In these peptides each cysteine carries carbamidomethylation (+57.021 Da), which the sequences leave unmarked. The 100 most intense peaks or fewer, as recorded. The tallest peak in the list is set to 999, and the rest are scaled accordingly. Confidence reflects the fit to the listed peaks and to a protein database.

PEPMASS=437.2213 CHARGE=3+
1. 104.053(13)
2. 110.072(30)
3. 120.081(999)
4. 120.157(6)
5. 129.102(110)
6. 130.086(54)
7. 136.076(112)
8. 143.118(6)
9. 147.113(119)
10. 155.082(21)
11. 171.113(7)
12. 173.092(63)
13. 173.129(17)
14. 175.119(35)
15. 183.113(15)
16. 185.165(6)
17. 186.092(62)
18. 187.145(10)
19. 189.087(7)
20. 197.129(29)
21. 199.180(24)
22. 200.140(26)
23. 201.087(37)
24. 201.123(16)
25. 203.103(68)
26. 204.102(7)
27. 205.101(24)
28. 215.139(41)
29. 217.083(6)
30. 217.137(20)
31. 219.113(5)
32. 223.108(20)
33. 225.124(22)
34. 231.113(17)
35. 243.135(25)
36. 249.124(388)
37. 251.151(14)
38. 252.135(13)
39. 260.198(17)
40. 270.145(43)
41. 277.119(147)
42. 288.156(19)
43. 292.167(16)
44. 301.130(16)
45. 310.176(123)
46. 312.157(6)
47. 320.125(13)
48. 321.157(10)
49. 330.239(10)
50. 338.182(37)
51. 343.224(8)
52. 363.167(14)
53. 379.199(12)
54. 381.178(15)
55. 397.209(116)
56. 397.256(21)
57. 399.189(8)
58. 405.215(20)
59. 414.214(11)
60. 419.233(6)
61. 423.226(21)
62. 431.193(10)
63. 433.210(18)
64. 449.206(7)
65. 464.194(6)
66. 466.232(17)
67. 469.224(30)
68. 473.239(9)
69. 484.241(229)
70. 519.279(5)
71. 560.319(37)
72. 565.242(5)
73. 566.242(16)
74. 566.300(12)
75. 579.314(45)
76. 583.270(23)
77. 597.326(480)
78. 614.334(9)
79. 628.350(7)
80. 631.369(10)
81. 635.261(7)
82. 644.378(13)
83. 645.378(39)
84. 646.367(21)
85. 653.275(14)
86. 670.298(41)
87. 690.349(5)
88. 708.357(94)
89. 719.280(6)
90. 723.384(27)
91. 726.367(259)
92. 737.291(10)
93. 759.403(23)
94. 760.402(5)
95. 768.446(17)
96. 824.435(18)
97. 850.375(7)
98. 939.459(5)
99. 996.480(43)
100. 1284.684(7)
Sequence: AELGDTYYHLK [0.90]
PTMs: none | Elemental formula: C60H88N14O19 | Error: +5.4 ppm | Bonds covered: 9 of 10 | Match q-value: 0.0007 | Order not fixed by the main ion series: A1-E2
Peak labels:
147.113: y1
260.198: y2
397.256: y3
560.319: y4
723.384: y5
824.435: y6
939.459: y7
996.480: y8
201.087: b2
129.102: y1-H2O
130.086: y1-NH3
173.092: a2
110.072: imm(H)
136.076: imm(Y)
Apparently also in the isolation window: FELSSYK, 2+, precursor 437.22. Ions: b2 277.119, y2 310.176, y3 397.209, y4 484.241, y5 597.326, y6 726.367

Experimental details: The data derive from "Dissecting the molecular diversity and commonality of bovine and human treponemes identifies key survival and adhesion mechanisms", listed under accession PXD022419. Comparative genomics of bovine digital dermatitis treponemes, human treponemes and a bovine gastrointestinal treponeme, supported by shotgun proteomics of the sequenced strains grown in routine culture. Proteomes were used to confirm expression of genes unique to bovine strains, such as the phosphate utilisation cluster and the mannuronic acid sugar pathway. The sample: organism: Treponema phagedenis; material: cell pellet. The enzyme used for digestion was trypsin. The mass spectrometer was Q Exactive.